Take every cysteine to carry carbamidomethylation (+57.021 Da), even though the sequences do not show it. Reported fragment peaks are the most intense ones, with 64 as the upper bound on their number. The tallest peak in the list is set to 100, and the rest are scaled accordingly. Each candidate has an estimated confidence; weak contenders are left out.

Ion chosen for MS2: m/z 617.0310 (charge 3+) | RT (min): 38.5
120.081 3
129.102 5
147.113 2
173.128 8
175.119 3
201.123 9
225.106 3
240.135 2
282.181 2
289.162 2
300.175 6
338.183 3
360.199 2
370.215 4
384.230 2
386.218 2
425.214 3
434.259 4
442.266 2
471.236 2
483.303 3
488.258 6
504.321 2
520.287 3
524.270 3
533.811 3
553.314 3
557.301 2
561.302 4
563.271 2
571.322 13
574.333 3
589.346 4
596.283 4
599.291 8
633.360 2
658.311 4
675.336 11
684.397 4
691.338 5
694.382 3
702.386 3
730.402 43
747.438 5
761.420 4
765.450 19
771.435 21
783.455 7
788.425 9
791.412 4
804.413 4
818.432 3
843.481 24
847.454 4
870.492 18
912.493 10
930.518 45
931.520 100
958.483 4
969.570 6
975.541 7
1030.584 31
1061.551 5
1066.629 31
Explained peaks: 147.113 = y1, 434.259 = y4, 571.322 = y5, 684.397 = y6, 771.435 = y7, 386.218 = y7(2+), 870.492 = y8, 969.570 = y9, 1066.629 = y10, 533.811 = y10(2+), 783.455 = b7, 129.102 = y1-H2O, 553.314 = y5-H2O, 524.270 = b5-H2O, 765.450 = b7-H2O, 574.333 = b11-H2O(2+), 843.481 = b16-NH3(2+), 338.183 = internal-SLH, 425.214 = internal-SLHS
Best candidate: EGLLEKLPVVSLHSISK
Match confidence: almost certain
Formula: C84H145N21O25
Calculated mass: 1848.0720 Da
Precursor error: -0.5 ppm
Intensity explained: 31%
Cleavages seen: 8 of 16
Precursor neutral mass: 1848.071 Da

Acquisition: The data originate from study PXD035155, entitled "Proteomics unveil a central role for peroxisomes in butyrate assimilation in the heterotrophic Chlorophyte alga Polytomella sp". Biological source: Polytomella sp. SAG 198.80. Conditions of this sample: strain: SAG 198.80; material: cells; medium: HBP medium with butyrate (1 gC/L); time: exponential growth phase. Protease: trypsin. The data come from Q Exactive HF.